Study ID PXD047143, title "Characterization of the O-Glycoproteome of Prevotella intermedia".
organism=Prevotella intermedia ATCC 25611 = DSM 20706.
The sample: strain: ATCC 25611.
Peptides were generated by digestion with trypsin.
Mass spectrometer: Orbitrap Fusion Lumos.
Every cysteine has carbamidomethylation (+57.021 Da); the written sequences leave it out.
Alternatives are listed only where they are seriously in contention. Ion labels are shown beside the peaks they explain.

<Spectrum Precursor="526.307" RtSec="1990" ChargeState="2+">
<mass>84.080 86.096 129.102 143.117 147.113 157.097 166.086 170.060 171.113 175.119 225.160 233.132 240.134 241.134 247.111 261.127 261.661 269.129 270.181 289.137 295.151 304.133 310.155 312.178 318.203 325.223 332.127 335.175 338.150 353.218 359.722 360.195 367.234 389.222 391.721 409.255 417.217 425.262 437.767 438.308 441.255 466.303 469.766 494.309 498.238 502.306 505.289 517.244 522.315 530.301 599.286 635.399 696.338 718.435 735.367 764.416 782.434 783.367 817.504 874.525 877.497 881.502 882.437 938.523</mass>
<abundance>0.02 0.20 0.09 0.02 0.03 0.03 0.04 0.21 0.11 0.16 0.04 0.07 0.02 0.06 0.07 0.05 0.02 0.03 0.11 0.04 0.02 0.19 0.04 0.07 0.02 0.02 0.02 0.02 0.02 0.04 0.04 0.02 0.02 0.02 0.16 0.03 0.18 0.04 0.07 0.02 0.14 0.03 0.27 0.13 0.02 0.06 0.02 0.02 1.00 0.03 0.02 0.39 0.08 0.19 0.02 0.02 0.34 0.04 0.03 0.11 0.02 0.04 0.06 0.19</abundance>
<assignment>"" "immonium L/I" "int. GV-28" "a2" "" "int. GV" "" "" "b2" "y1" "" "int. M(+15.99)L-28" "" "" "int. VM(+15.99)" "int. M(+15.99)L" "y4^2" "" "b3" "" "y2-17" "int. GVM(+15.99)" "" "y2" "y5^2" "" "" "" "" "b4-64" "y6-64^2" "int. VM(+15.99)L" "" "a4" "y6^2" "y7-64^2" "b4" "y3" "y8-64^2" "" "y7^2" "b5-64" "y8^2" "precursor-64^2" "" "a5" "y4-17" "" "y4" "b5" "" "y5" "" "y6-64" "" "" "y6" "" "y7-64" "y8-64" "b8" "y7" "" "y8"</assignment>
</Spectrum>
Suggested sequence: IGVM(+15.99)LPLHR
Confidence in the match: near certain, 99%
Monoisotopic mass: 1050.6008 Da | Matched intensity: 84% | Backbone bonds with an ion: 8 of 8 | Neutral mass: 1050.599 Da | Stretches of unproven order: none